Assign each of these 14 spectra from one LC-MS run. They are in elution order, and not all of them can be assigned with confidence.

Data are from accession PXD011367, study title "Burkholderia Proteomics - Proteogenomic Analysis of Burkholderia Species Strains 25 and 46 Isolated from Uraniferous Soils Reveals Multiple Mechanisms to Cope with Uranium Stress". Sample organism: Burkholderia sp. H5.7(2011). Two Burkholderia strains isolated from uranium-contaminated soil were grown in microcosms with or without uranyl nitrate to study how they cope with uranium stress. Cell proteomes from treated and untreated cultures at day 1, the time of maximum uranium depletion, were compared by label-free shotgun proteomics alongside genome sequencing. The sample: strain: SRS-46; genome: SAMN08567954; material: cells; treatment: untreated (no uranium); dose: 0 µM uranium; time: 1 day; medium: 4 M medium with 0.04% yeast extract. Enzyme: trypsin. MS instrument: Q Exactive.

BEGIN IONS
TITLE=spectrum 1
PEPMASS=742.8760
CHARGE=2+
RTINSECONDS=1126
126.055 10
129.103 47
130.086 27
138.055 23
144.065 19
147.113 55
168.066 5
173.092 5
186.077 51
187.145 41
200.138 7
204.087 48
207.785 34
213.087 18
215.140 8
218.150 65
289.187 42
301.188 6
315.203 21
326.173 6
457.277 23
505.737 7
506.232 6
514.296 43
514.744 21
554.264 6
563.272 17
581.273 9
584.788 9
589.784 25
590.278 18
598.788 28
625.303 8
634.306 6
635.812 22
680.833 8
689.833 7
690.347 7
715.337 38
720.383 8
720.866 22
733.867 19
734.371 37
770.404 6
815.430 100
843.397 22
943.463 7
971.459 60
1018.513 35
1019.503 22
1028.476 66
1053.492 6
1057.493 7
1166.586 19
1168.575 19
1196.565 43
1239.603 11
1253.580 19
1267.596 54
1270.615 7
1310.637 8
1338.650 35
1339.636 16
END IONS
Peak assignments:
| m/z | ion |
|---|---|
| 147.11 | y1 |
| 218.15 | y2 |
| 289.19 | y3 |
| 457.28 | y5 |
| 514.30 | y6 |
| 1057.49 | y10 |
| 1270.62 | y12 |
| 635.81 | y12++ |
| 215.14 | b2 |
| 715.34 | b6 |
| 843.40 | b7 |
| 971.46 | b8 |
| 1028.48 | b9 |
| 514.74 | b9++ |
| 563.27 | b10++ |
| 1196.57 | b11 |
| 598.79 | b11++ |
| 1267.60 | b12 |
| 634.31 | b12++ |
| 1338.65 | b13 |
| 129.10 | y1-H2O |
| 130.09 | y1-NH3 |
| 200.14 | y2-H2O |
| 1253.58 | y12-NH3 |
| 505.74 | b9-H2O++ |
| 506.23 | b9-NH3++ |
| 554.26 | b10-H2O++ |
| 589.78 | b11-H2O++ |
| 590.28 | b11-NH3++ |
| 625.30 | b12-H2O++ |
| 187.15 | a2 |
| 943.46 | a8 |
| 1168.58 | a11 |
| 1239.60 | a12 |
| 733.87 | precursor-H2O++ |
| 734.37 | precursor-NH3++ |
Interpretation: TIGRD[Carbamidomethyl]DQQGPAAAK
ID confidence: 0.35
Other candidates: TIGRDD[Carbamidomethyl]QQGPAAAK (prob. 0.35); another sequence or form (prob. 0.30)
The site of the modification is ambiguous.

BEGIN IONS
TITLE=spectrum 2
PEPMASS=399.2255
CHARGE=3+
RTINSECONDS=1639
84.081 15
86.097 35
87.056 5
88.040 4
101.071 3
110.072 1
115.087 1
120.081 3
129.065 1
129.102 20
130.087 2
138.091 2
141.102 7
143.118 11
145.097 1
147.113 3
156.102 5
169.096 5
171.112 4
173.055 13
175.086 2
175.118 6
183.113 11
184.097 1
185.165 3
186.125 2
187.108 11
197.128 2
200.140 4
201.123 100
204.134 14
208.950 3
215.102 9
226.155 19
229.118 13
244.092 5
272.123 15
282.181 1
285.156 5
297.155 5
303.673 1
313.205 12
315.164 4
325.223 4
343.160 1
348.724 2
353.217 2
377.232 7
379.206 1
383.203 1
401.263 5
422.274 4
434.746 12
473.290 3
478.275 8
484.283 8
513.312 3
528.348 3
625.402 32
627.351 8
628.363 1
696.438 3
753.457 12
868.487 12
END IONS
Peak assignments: none made
Interpretation: unknown

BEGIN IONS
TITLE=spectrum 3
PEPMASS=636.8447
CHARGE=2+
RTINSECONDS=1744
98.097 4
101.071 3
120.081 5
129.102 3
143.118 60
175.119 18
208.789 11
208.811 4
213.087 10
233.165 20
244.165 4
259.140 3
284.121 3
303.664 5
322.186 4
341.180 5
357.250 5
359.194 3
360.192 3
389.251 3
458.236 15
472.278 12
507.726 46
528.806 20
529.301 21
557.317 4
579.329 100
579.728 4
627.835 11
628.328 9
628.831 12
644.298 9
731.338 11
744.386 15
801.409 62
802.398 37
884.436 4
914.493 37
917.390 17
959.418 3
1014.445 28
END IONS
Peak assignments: none made
Interpretation: not identified

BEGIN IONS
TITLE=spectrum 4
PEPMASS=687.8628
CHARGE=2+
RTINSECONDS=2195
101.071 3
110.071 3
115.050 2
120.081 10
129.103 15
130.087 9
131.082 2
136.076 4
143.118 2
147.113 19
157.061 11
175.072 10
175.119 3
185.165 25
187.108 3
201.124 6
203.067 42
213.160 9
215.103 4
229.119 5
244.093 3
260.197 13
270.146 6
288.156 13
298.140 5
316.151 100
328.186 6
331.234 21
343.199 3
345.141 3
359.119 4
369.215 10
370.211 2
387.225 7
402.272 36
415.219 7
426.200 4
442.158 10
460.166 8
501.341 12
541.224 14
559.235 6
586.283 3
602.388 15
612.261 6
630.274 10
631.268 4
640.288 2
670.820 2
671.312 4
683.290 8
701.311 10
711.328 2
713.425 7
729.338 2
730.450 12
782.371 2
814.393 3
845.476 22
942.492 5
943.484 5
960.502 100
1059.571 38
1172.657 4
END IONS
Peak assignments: none made
Interpretation: none found

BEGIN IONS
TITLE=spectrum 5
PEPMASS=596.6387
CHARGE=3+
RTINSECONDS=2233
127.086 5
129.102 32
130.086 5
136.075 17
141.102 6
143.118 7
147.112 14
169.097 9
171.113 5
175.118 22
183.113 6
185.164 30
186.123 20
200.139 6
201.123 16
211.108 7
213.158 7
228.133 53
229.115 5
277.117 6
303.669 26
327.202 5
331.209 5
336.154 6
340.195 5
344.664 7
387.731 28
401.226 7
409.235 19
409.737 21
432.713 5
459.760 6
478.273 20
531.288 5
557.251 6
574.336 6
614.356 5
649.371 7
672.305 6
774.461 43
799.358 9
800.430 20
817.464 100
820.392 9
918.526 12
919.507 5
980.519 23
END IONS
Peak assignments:
| m/z | ion |
|---|---|
| 175.12 | y1 |
| 331.21 | y3 |
| 478.27 | y4 |
| 649.37 | y5 |
| 817.46 | y7 |
| 409.24 | y7++ |
| 918.53 | y8 |
| 459.76 | y8++ |
| 228.13 | b2 |
| 327.20 | b3 |
| 557.25 | b5 |
| 799.36 | b7 |
| 800.43 | y7-NH3 |
| 211.11 | b2-NH3 |
| 200.14 | a2 |
| 141.10 | internal PA-CO |
| 169.10 | internal PA |
| 340.20 | internal PAK[Carbamyl] |
Interpretation: INVDDNQATPAK[Carbamyl]FGVR
ID confidence: 0.90
Theoretical neutral mass: 1786.8962 Da; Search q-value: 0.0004

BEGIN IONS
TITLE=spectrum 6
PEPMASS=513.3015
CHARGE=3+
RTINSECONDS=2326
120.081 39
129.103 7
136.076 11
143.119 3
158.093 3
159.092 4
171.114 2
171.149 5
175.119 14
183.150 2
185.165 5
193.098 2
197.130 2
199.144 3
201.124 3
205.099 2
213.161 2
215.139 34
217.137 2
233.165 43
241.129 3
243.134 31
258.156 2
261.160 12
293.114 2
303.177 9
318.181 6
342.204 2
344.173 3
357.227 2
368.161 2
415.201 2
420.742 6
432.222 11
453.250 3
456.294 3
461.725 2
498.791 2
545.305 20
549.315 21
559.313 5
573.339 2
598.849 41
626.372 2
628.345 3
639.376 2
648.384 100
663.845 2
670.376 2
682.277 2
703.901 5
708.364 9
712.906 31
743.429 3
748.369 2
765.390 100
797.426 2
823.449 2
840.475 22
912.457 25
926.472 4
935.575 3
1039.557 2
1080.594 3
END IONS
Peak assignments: none made
Interpretation: unassigned

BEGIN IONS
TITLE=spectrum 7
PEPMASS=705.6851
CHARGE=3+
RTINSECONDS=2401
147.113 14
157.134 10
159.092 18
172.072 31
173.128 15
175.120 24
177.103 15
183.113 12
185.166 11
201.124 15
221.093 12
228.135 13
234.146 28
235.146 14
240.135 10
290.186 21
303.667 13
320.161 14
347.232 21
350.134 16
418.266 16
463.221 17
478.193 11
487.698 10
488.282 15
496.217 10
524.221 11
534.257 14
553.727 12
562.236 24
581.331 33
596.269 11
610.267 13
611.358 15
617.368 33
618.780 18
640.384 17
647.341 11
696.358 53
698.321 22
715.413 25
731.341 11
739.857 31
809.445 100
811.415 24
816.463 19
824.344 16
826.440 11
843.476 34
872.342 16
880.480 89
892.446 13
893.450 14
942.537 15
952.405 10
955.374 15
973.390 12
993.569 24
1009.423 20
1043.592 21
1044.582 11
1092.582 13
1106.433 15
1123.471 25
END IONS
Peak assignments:
| m/z | ion |
|---|---|
| 175.12 | y1 |
| 488.28 | y4 |
| 715.41 | y6 |
| 843.48 | y7 |
| 942.54 | y8 |
| 1043.59 | y9 |
| 872.34 | b8 |
| 973.39 | b9 |
| 826.44 | y7-NH3 |
| 955.37 | b9-H2O |
| 478.19 | b9-H2O++ |
Interpretation: [Carbamyl]-MTGHMGDVTVTVQNLEIAR
ID confidence: 0.25
Other candidates: another sequence or form (prob. 0.75)

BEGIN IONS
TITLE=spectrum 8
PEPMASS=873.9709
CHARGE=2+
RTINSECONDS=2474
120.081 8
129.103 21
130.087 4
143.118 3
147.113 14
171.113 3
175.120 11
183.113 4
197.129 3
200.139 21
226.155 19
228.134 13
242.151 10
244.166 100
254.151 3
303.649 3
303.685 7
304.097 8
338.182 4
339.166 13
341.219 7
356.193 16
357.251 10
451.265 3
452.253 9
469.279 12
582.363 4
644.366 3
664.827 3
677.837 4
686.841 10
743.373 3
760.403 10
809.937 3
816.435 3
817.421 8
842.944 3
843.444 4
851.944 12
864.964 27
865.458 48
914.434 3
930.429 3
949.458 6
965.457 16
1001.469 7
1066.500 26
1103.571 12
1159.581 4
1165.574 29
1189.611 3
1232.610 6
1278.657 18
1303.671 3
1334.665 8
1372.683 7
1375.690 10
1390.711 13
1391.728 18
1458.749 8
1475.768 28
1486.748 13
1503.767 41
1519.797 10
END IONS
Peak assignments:
| m/z | ion |
|---|---|
| 147.11 | y1 |
| 244.17 | y2 |
| 357.25 | y3 |
| 644.37 | y6 |
| 965.46 | y9 |
| 1066.50 | y10 |
| 1165.57 | y11 |
| 1278.66 | y12 |
| 1391.73 | y13 |
| 1519.80 | y14 |
| 760.40 | y14++ |
| 809.94 | y15++ |
| 228.13 | b2 |
| 356.19 | b3 |
| 469.28 | b4 |
| 582.36 | b5 |
| 1103.57 | b10 |
| 1232.61 | b11 |
| 1503.77 | b14 |
| 129.10 | y1-H2O |
| 130.09 | y1-NH3 |
| 226.16 | y2-H2O |
| 338.18 | b3-H2O |
| 339.17 | b3-NH3 |
| 451.27 | b4-H2O |
| 452.25 | b4-NH3 |
| 1372.68 | b13-H2O |
| 1486.75 | b14-NH3 |
| 200.14 | a2 |
| 1475.77 | a14 |
| 864.96 | precursor-H2O++ |
| 865.46 | precursor-NH3++ |
| 242.15 | internal QL |
| 341.22 | internal VQL |
Interpretation: QVQLLVTPSDEASLPK with a sodium ion in place of a proton (+21.982 Da); the site is not settled
ID confidence: 0.90

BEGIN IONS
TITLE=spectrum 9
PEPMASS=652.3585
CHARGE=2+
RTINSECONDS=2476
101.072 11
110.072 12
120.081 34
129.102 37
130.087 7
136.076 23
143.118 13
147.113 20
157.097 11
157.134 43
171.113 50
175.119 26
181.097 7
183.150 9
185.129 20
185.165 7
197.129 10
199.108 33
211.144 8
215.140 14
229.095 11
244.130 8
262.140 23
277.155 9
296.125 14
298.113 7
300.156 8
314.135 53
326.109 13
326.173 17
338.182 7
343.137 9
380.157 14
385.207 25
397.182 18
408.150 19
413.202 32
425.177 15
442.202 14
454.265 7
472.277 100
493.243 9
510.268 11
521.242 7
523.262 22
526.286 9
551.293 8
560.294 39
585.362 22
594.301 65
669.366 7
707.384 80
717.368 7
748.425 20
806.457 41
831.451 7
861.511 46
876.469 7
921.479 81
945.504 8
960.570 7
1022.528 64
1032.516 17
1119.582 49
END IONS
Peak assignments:
| m/z | ion |
|---|---|
| 147.11 | y1 |
| 262.14 | y2 |
| 472.28 | y4 |
| 585.36 | y5 |
| 748.43 | y6 |
| 861.51 | y7 |
| 960.57 | y8 |
| 229.10 | b3 |
| 343.14 | b4 |
| 442.20 | b5 |
| 129.10 | y1-H2O |
| 130.09 | y1-NH3 |
| 244.13 | y2-H2O |
| 454.27 | y4-H2O |
| 326.11 | b4-NH3 |
| 425.18 | b5-NH3 |
| 326.17 | internal PLD |
| 136.08 | immonium Y |
Interpretation: GGNNVLYLPLDK with an M+1 precursor
ID confidence: 0.99
Theoretical neutral mass: 1301.6980 Da; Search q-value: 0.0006

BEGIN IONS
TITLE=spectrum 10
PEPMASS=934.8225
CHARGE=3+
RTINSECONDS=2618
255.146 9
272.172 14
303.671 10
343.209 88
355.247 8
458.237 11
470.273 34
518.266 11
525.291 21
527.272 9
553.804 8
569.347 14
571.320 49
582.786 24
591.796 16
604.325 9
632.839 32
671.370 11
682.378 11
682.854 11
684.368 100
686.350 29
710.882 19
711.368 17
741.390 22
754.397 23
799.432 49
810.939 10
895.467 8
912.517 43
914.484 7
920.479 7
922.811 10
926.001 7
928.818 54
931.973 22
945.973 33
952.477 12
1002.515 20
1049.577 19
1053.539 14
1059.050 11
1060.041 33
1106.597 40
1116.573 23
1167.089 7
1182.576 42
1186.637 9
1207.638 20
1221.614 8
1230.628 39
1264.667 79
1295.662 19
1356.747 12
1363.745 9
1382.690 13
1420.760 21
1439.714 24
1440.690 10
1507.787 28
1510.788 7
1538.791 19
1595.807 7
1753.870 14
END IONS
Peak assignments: none made
Interpretation: not identified

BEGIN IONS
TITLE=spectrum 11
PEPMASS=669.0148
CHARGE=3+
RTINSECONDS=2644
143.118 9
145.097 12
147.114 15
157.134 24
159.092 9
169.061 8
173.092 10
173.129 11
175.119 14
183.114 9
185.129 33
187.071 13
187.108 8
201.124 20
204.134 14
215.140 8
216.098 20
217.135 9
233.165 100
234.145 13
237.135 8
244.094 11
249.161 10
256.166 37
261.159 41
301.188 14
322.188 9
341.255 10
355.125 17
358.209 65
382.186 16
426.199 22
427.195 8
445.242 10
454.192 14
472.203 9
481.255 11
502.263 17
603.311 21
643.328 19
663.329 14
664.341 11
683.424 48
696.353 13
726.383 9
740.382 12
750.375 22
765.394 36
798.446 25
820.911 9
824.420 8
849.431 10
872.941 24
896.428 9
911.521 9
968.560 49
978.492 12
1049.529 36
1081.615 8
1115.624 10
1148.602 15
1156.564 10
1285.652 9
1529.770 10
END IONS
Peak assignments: none made
Interpretation: unassigned

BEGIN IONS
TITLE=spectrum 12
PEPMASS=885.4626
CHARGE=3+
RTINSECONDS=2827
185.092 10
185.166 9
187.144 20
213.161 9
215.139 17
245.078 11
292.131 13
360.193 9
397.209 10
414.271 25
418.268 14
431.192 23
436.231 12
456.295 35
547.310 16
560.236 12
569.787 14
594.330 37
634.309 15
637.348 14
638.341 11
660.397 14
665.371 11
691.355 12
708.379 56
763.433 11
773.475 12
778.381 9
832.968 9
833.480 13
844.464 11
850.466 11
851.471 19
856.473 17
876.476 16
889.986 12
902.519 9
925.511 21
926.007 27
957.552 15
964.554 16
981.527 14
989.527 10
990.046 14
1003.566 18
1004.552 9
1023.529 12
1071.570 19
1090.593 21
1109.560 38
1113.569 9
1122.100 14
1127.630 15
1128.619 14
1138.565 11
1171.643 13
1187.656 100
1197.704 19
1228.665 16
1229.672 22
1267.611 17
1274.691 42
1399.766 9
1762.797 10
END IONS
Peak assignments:
| m/z | ion |
|---|---|
| 418.27 | y4 |
| 547.31 | y5 |
| 660.40 | y6 |
| 773.48 | y7 |
| 902.52 | y8 |
| 1003.57 | y9 |
| 1090.59 | y10 |
| 1187.66 | y11 |
| 594.33 | y11++ |
| 1274.69 | y12 |
| 637.35 | b5 |
| 708.38 | b6 |
| 876.48 | b8 |
| 1023.53 | b9 |
| 1138.57 | b10 |
| 569.79 | b10++ |
| 1267.61 | b11 |
| 634.31 | b11++ |
| 691.36 | b6-NH3 |
| 185.09 | internal SP |
| 245.08 | internal DE |
| 431.19 | internal PAFD |
| 560.24 | internal PAFDE |
Interpretation: SIHQK[Carbamyl]APAFDELSPSTELLETGIK
ID confidence: 0.90
Theoretical neutral mass: 2653.3599 Da; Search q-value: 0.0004

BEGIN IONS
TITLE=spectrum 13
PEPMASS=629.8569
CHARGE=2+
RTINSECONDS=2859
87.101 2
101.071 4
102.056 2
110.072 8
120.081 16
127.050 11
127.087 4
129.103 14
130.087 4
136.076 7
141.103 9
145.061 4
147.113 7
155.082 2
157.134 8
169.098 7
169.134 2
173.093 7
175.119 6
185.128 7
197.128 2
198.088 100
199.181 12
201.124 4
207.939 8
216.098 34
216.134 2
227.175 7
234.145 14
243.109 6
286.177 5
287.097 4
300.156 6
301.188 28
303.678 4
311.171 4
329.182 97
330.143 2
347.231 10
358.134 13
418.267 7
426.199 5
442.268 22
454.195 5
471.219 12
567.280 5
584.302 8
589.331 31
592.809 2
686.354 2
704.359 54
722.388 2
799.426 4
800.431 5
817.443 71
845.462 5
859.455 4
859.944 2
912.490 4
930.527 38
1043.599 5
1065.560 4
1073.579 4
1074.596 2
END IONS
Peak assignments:
| m/z | ion |
|---|---|
| 147.11 | y1 |
| 234.15 | y2 |
| 347.23 | y3 |
| 418.27 | y4 |
| 589.33 | y6 |
| 704.36 | y7 |
| 817.44 | y8 |
| 930.53 | y9 |
| 145.06 | b1 |
| 216.10 | b2 |
| 329.18 | b3 |
| 442.27 | b4 |
| 129.10 | y1-H2O |
| 130.09 | y1-NH3 |
| 216.13 | y2-H2O |
| 686.35 | y7-H2O |
| 799.43 | y8-H2O |
| 198.09 | b2-H2O |
| 311.17 | b3-H2O |
| 301.19 | a3 |
| 157.13 | internal AL-CO |
| 185.13 | internal AL |
| 199.18 | internal LL-CO |
| 201.12 | internal LS |
| 227.18 | internal LL |
| 243.11 | internal GNA |
| 287.10 | internal DGN |
| 358.13 | internal DGNA |
Interpretation: [Carbamyl]-TALLIDGNALSK
ID confidence: 0.90
Theoretical neutral mass: 1257.6929 Da; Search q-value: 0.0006

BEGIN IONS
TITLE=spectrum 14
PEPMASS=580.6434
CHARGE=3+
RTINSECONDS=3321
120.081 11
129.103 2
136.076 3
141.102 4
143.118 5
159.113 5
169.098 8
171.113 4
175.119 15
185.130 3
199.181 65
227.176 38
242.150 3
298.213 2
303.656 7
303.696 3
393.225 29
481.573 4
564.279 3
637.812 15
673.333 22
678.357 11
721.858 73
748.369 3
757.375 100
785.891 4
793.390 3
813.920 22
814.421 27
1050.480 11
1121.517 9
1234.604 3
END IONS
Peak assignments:
| m/z | ion |
|---|---|
| 175.12 | y1 |
| 393.23 | y3 |
| 678.36 | y6 |
| 564.28 | y10++ |
| 637.81 | y11++ |
| 673.33 | y12++ |
| 721.86 | y13++ |
| 481.57 | y13+++ |
| 757.38 | y14++ |
| 813.92 | y15++ |
| 227.18 | b2 |
| 298.21 | b3 |
| 748.37 | y14-H2O++ |
| 199.18 | a2 |
| 141.10 | internal AP-CO |
| 143.12 | internal AV-CO |
| 169.10 | internal AP |
| 171.11 | internal AV |
| 185.13 | internal LA |
| 242.15 | internal LQ |
| 120.08 | immonium F |
| 814.42 | y15++ 13C |
Interpretation: LLAPAFALQDAVDAFR plus a sodium ion in place of a proton (+21.982 Da), site not determined
ID confidence: 0.90